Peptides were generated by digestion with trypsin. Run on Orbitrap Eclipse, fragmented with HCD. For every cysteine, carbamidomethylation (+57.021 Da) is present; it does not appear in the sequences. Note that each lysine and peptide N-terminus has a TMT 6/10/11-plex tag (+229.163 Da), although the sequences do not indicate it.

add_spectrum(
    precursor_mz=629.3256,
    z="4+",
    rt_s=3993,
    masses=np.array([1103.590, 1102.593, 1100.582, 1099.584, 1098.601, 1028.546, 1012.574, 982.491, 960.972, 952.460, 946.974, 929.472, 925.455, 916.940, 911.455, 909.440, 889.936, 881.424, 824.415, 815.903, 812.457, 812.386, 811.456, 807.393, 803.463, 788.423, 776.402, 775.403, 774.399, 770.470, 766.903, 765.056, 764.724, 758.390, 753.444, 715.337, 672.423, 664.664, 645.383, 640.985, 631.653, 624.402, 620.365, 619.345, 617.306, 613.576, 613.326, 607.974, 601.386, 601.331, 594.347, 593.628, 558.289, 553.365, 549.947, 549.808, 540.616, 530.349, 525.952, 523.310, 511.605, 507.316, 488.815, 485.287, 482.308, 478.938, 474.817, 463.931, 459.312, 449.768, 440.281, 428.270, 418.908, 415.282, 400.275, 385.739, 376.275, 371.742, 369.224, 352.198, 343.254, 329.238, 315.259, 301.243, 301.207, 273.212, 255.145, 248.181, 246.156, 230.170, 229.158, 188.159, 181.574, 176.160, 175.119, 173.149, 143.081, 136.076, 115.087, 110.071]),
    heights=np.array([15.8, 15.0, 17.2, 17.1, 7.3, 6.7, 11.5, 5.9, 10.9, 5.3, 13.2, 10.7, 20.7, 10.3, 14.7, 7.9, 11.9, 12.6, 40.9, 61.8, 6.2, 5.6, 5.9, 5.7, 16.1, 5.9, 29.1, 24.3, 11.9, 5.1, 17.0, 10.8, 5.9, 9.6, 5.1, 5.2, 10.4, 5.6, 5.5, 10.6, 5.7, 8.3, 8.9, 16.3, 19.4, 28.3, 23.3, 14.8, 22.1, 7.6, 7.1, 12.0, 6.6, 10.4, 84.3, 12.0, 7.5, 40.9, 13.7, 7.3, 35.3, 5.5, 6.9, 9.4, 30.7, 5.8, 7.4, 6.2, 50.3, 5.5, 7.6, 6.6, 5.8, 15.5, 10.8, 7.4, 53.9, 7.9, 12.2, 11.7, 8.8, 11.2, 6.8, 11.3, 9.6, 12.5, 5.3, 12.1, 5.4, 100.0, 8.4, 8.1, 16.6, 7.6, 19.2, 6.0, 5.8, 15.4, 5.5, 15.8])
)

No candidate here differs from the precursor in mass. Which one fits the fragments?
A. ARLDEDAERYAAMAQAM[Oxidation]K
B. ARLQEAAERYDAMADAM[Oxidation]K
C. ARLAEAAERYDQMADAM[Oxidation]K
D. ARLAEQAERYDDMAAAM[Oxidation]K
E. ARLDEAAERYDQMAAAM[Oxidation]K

Candidate D. Matching the b and y ions to the spectrum gives 9 for A, 17 for B, 11 for C, 24 for D and 14 for E.

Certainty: 0.95
Other possibilities: ARLAEQAERYDDMASAMK, probability 0.05
Peaks accounted for, assuming the first:
AA-CO internal: 115.09
imm(Y): 136.08
AA internal: 143.08
b2^2: 229.16
cleaved tag: 230.17
a1: 273.21
b1: 301.21
y1: 376.28
b5^2: 385.74
b9^3: 418.91
b2-NH3: 440.28
b6^2: 449.77
y2-CH4SO: 459.31
b7^2: 485.29
b11^3: 511.61
y2: 523.31
y3-CH4SO: 530.35
b8^2: 549.81
b12^3: 549.95
b3-NH3: 553.37
b13^3: 593.63
y3: 594.35
y4-CH4SO: 601.39
prec-CH4SO^4: 613.33
prec-CH4SO^4 iso1: 613.58
b14^3: 617.31
b9-NH3^2: 619.35
b4-NH3: 624.40
b15^3: 640.99
b16^3: 664.66
y5-CH4SO: 672.42
b5-NH3: 753.44
b11-NH3^2: 758.39
b11^2: 766.90
b5: 770.47
y6-CH4SO: 803.46
b12-NH3^2: 815.90
b12^2: 824.42
b13-NH3^2: 881.42
b13^2: 889.94
b14-NH3^2: 916.94
b14^2: 925.46
b15-NH3^2: 952.46
b15^2: 960.97
y7: 982.49
b8: 1098.60